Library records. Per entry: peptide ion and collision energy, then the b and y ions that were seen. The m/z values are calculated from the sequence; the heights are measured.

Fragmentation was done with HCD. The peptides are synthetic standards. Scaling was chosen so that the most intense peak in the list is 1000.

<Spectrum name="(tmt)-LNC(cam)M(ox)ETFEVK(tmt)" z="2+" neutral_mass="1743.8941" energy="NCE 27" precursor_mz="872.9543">
<mz>343.254 376.276 457.297 475.344 604.387 617.328 751.455 764.363 852.503 893.406 981.545 994.453 1128.581 1141.522 1270.565 1288.611 1369.633 1402.654</mz>
<ab>650 1000 290 670 290 160 210 60 300 140 120 60 40 40 130 40 110 90</ab>
<label>"b1" "y1" "b2" "y2" "y3" "b3" "y4" "b4" "y5" "b5" "y6" "b6" "y7" "b7" "b8" "y8" "b9" "y9"</label>
</Spectrum>

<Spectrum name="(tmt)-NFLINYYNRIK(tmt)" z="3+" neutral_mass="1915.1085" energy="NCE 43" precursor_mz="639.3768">
<mz>323.234 344.213 376.276 380.256 461.787 489.360 491.282 543.319 600.340 604.366 645.461 656.882 713.424 714.385 717.450 759.504 770.927 786.959 831.493 922.567 994.556 1085.630 1157.619 1199.673 1271.662 1312.757 1425.842</mz>
<ab>30 760 1000 40 40 470 960 50 60 920 30 90 80 60 390 50 10 90 410 70 80 60 30 150 40 90 30</ab>
<label>"y3 2+" "b1" "y1" "y4 2+" "y5 2+" "y2" "b2" "y6 2+" "y7 2+" "b3" "y3" "y8 2+" "y9 2+" "b9 2+" "b4" "y4" "b10 2+" "y10 2+" "b5" "y5" "b6" "y6" "b7" "y7" "b8" "y8" "y9"</label>
</Spectrum>

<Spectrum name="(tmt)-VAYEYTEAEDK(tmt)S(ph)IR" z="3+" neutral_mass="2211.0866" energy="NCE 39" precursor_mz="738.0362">
<mz>175.119 288.203 329.239 400.276 563.339 692.382 855.445 879.454 956.493 1085.535 1156.572 1285.615 1400.642</mz>
<ab>1000 500 610 420 380 800 300 40 190 160 40 50 130</ab>
<label>"y1" "y2" "b1" "b2" "b3" "b4" "b5" "b11 2+" "b6" "b7" "b8" "b9" "b10"</label>
</Spectrum>

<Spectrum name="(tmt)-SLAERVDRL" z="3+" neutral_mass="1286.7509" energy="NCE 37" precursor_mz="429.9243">
<mz>132.102 288.203 317.202 329.703 393.737 403.230 429.743 486.285 500.785 501.323 502.298 630.366</mz>
<ab>83 667 750 250 417 333 250 167 1000 750 500 333</ab>
<label>"y1" "y2" "b1" "y5 2+" "b5 2+" "y3" "y7 2+" "y8 2+" "b7 2+" "b3" "y4" "b4"</label>
</Spectrum>

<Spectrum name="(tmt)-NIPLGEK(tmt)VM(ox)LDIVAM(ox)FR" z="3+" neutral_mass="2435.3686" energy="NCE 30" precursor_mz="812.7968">
<mz>175.119 322.187 344.213 434.223 457.297 540.260 605.882 639.328 655.416 667.434 728.934 752.412 785.476 842.989 853.498 899.531 949.065 980.523 984.584 990.547 1047.089 1058.102 1127.559 1131.636 1226.627</mz>
<ab>229 57 457 57 1000 57 286 29 343 86 143 400 428 600 200 143 171 57 143 743 57 86 57 114 57</ab>
<label>"y1" "y2" "b1" "y7 2+" "b2" "y4" "b7 2+" "y5" "b8 2+" "b4" "b9 2+" "y6" "b10 2+" "b11 2+" "b6" "b12 2+" "b13 2+" "y8" "b14 2+" "y15 2+" "y16 2+" "b15 2+" "y9" "b16 2+" "y10"</label>
</Spectrum>

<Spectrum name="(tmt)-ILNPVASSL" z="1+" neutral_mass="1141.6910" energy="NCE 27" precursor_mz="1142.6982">
<mz>343.254 377.203 456.338 570.381 573.324 667.434 687.367 766.502 800.451 837.540 924.572 1011.604</mz>
<ab>250 10 360 1000 230 80 50 450 30 460 270 140</ab>
<label>"b1" "y4" "b2" "b3" "y6" "b4" "y7" "b5" "y8" "b6" "b7" "b8"</label>
</Spectrum>

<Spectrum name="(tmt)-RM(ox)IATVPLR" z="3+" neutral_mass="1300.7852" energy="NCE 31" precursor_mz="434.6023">
<mz>175.119 193.639 267.157 288.203 385.256 409.741 459.276 484.324 507.802 585.372 656.409 769.493</mz>
<ab>1000 250 125 125 750 125 500 250 125 375 250 125</ab>
<label>"y1" "b1 2+" "b2 2+" "y2" "y3" "b5 2+" "b6 2+" "y4" "b7 2+" "y5" "y6" "y7"</label>
</Spectrum>

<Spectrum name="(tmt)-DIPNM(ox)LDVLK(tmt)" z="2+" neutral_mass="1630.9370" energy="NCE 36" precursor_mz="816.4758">
<mz>345.197 376.276 458.281 489.360 555.334 587.839 588.428 644.381 669.377 703.455 929.496 963.575 1044.523 1077.618 1143.592 1174.670 1256.676 1287.754</mz>
<ab>1000 410 870 260 40 60 430 20 80 180 20 20 80 20 30 170 20 20</ab>
<label>"b1" "y1" "b2" "y2" "b3" "y8 2+" "y3" "y9 2+" "b4" "y4" "b6" "y6" "b7" "y7" "b8" "y8" "b9" "y9"</label>
</Spectrum>

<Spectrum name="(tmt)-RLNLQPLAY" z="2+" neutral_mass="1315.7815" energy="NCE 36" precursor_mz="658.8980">
<mz>182.081 253.118 363.745 366.202 386.271 427.774 463.255 476.301 499.355 532.843 568.361 613.398 726.482 854.541 951.594 1064.678 1135.715</mz>
<ab>130 80 70 10 40 1000 70 850 10 500 180 60 140 510 10 50 20</ab>
<label>"y1" "y2" "b4 2+" "y3" "b1" "b5 2+" "y4" "b6 2+" "b2" "b7 2+" "b8 2+" "b3" "b4" "b5" "b6" "b7" "b8"</label>
</Spectrum>

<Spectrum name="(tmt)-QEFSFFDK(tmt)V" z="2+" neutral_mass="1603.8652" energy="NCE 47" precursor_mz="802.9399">
<mz>358.229 475.344 486.274 487.271 590.371 634.340 721.372 737.440 868.440 884.508 1130.536</mz>
<ab>1000 550 40 910 90 330 310 90 60 40 50</ab>
<label>"b1" "y2" "y6 2+" "b2" "y3" "b3" "b4" "y4" "b5" "y5" "b7"</label>
</Spectrum>

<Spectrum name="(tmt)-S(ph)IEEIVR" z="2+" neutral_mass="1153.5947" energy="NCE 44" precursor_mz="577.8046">
<mz>175.119 274.187 387.271 397.169 516.314 639.295 645.357 758.441 768.338</mz>
<ab>1000 110 240 100 190 60 90 60 90</ab>
<label>"y1" "y2" "y3" "b1" "y4" "b3" "y5" "y6" "b4"</label>
</Spectrum>

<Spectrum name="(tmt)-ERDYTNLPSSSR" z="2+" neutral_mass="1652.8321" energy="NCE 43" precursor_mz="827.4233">
<mz>175.119 262.151 349.183 359.213 436.215 504.751 515.314 533.268 561.293 609.819 630.341 646.352 648.321 653.335 696.852 740.367 760.395 793.404 861.442 894.452 1008.495 1024.506 1121.579 1139.533</mz>
<ab>1000 240 220 410 90 830 190 580 200 100 360 210 180 110 100 140 150 70 130 110 420 470 180 190</ab>
<label>"y1" "y2" "y3" "b1" "y4" "b6 2+" "b2" "y5" "b7 2+" "b8 2+" "b3" "y6" "y11 2+" "b9 2+" "b10 2+" "b11 2+" "y7" "b4" "y8" "b5" "b6" "y9" "b7" "y10"</label>
</Spectrum>

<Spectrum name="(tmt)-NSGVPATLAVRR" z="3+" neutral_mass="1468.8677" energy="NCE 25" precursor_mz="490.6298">
<mz>175.119 215.648 251.166 307.708 331.220 344.213 358.232 430.288 431.245 442.277 488.267 501.326 520.322 563.838 587.335 614.410 648.385 715.457 755.425 856.473</mz>
<ab>676 27 54 135 54 54 189 162 27 648 243 243 54 108 1000 135 865 81 135 135</ab>
<label>"y1" "y3 2+" "y4 2+" "y5 2+" "y2" "b1" "y6 2+" "y3" "b2" "y8 2+" "b3" "y4" "y10 2+" "y11 2+" "b4" "y5" "b11 2+" "y6" "b6" "b7"</label>
</Spectrum>